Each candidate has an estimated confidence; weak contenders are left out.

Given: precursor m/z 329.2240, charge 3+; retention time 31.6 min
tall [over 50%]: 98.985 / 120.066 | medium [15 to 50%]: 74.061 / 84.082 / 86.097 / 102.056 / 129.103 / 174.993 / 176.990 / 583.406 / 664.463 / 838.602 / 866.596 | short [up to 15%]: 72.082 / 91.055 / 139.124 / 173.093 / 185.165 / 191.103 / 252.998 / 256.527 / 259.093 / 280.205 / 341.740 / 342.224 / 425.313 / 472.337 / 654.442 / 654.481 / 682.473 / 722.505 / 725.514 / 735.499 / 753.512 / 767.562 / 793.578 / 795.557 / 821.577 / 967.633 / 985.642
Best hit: RGKLKVLAT (fairly high, 95%)
Elemental formula: C44H84N14O11; Mass error: +5.8 ppm; Intensity explained: 54%; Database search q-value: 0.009; Protein: Heat shock 70 kDa protein 4 (HSPA4, P34932); Order taken from the database: R1-K3, L4-K5
Fragment matches: y(1) (120.066) | y(2) (191.103) | b(3) (342.224) | b(5) (583.406) | b(6) (682.473) | b(6)(2+) (341.740) | b(7) (795.557) | b(8) (866.596) | y(1)-18 (102.056) | y(2)-18 (173.093) | b(6)-18 (664.463) | a(6) (654.481) | a(7) (767.562) | a(8) (838.602) | imm. V (72.082) | imm. T (74.061) | imm. K-17 (84.082) | imm. L/I (86.097)

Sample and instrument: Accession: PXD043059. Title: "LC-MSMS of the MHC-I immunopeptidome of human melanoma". Sample: Homo sapiens. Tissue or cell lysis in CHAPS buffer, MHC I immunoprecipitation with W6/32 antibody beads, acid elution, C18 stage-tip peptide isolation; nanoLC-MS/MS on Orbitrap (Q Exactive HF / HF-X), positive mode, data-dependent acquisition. Experimental condition: extract: MHC class I immunoprecipitated peptides. Enzyme field: none; sample not digested.